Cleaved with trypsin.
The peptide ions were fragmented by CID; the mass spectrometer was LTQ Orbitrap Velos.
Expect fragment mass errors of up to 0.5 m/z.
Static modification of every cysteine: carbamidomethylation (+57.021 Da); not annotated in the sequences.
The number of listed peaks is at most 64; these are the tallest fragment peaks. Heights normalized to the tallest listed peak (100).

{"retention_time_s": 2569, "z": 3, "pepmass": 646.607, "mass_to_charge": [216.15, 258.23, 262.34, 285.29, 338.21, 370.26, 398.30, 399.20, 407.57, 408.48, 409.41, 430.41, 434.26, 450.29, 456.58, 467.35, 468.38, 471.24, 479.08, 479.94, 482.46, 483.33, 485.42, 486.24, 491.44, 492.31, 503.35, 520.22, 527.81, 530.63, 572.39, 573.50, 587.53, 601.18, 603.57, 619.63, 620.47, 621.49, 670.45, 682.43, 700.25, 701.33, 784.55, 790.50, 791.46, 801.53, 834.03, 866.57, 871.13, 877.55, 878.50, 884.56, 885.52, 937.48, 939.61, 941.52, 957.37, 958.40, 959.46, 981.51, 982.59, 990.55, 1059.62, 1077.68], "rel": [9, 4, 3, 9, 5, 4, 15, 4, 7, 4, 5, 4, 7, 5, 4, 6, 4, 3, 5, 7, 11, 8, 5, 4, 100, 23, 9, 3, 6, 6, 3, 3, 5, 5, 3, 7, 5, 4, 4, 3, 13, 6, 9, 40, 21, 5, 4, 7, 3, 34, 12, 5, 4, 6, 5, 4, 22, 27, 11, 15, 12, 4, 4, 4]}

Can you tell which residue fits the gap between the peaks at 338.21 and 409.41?
Difference 71.20, in line with alanine (A) (residue mass 71.04).

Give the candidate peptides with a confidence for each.
CDHWTPCPPNTYAYR
Assignment confidence: 99%

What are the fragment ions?
y2 = 338.21, y3 = 409.41, y8-H2O++ = 482.46, y8++ = 491.44, b8++ = 527.81, y4 = 572.39, y11++ = 670.45, b5 = 700.25, b5 M+1 = 701.33, y7 = 884.56, b7 = 957.37, y8 = 981.51

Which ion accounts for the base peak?
Peak at m/z 491.44, assigned y8++: the last 8 residues (PPNTYAYR), charge 2+.